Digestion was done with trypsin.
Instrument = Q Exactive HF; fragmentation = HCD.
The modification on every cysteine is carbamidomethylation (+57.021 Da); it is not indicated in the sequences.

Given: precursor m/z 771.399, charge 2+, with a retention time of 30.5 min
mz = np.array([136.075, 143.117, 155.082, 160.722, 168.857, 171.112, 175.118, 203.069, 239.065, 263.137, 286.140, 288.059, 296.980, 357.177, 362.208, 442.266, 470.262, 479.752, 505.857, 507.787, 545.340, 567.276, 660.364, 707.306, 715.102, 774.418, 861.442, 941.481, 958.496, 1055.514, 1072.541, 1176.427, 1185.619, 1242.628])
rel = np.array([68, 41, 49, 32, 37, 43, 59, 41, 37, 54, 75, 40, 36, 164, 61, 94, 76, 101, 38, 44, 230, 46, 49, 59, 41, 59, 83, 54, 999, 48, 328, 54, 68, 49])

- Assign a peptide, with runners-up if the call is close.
  ADLGLNPSNDGTVIR
Certainty: confident

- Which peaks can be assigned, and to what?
  958.496: y9 | 1072.541: y10 | 545.340: y5 | 357.177: b4 | 479.752: y9(2+) | 442.266: a5 | 861.442: y8 | 470.262: b5 | 286.140: internal DLG | 1185.619: y11 | 774.418: y7 | 175.118: y1 | 941.481: y9-NH3 | 660.364: y6 | 1242.628: y12 | 1055.514: y10-NH3 | 567.276: b6-NH3 | 171.112: internal LG | 143.117: internal LG-CO

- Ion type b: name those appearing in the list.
  b4 and b5.

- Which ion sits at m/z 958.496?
  You are looking at y9 at m/z 958.496, which corresponds to the last 9 residues (PSNDGTVIR), charge 1+.

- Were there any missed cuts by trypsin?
  Zero.